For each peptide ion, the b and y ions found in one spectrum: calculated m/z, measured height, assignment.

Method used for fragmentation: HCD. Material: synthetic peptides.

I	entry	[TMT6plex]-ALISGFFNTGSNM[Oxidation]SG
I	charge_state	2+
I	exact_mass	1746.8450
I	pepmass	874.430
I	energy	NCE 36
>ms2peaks
163.0713 <2> [y2],
301.2073 <31> [b1],
310.1067 <19> [y3],
414.2914 <69> [b2],
424.1497 <5> [y4],
527.3754 <73> [b3],
614.4075 <34> [b4],
671.4290 <60> [b5],
818.4974 <100> [b6],
965.5658 <53> [b7],
1079.6086 <42> [b8],
1180.6564 <11> [b9],
1237.6779 <5> [b10],
1324.7098 <6> [b11],
1438.7528 <4> [b12]

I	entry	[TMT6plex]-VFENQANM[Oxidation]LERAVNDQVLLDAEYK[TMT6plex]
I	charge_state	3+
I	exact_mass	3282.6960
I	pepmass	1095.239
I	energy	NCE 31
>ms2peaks
329.2386 <40> [b1],
376.2757 <20> [y1],
539.3391 <40> [y2],
739.4188 <80> [y4],
854.4457 <40> [y5],
932.0123 <20> [y14++],
967.5298 <20> [y6],
988.9885 <100> [b15++],
1080.6139 <40> [y7],
1102.5520 <20> [b17++],
1273.1495 <40> [b20++],
1307.7408 <60> [y9]

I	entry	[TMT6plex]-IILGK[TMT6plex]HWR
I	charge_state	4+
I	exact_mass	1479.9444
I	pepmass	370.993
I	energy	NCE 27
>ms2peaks
175.1190 <6> [y1],
249.6322 <19> [y3++],
285.8432 <4> [y4+++],
304.8504 <6> [y5+++],
342.5450 <8> [y6+++],
343.2543 <41> [b1],
361.1983 <19> [y2],
374.2584 <3> [b6+++],
380.2397 <2> [y7+++],
428.2612 <10> [y4++],
436.2849 <1> [b7+++],
456.3383 <52> [b2],
456.7719 <100> [y5++],
492.3545 <29> [b5++],
498.2572 <10> [y3],
513.3140 <38> [y6++],
560.8840 <2> [b6++],
569.4224 <2> [b3],
569.8560 <6> [y7++],
626.4438 <2> [b4]

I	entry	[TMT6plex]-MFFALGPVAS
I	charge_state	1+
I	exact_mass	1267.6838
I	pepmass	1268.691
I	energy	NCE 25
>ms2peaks
361.2107 <17> [b1],
373.2082 <10> [y4],
430.2296 <6> [y5],
508.2791 <20> [b2],
543.3137 <6> [y6],
655.3475 <35> [b3],
726.3846 <71> [b4],
839.4687 <100> [b5],
896.4902 <71> [b6],
1092.6113 <10> [b8]

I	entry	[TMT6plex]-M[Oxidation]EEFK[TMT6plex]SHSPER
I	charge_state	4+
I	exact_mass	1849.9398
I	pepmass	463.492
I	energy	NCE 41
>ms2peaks
175.1190 <85> [y1],
201.1108 <15> [y3++],
244.6268 <3> [y4++],
304.1616 <18> [y2],
313.1562 <8> [y5++],
356.6723 <2> [y6++],
377.2056 <14> [b1],
401.2143 <100> [y3],
406.2260 <1> [y8+++],
449.2402 <1> [y9+++],
488.2463 <98> [y4],
506.2482 <20> [b2],
535.3012 <9> [y7++],
570.3122 <18> [b5++],
608.8354 <5> [y8++],
613.8282 <11> [b6++],
625.3052 <23> [y5],
635.2908 <17> [b3],
673.3568 <2> [y9++],
712.3373 <20> [y6],
737.8781 <3> [y10++],
782.3592 <2> [b4]

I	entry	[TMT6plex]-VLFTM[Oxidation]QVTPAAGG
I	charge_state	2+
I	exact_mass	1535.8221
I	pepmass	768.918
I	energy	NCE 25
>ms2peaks
133.0608 <1> [y2],
204.0979 <7> [y3],
275.1350 <2> [y4],
329.2386 <3> [b1],
372.1878 <100> [y5],
442.3227 <2> [b2],
473.2354 <20> [y6],
589.3911 <5> [b3],
690.4388 <5> [b4],
837.4742 <10> [b5],
965.5328 <14> [b6],
1064.6012 <33> [b7],
1165.6488 <89> [b8],
1333.7388 <2> [b10]

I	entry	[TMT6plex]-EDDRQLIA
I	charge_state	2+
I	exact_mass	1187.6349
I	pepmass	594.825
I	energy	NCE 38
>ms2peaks
203.1390 <21> [y2],
359.2128 <17> [b1],
373.1875 <68> [b4++],
437.2168 <46> [b5++],
474.2397 <100> [b2],
493.7589 <85> [b6++],
550.3009 <61> [b7++],
589.2667 <71> [b3],
600.3828 <58> [y5],
715.4097 <77> [y6],
745.3678 <19> [b4],
830.4366 <18> [y7],
986.5104 <5> [b6]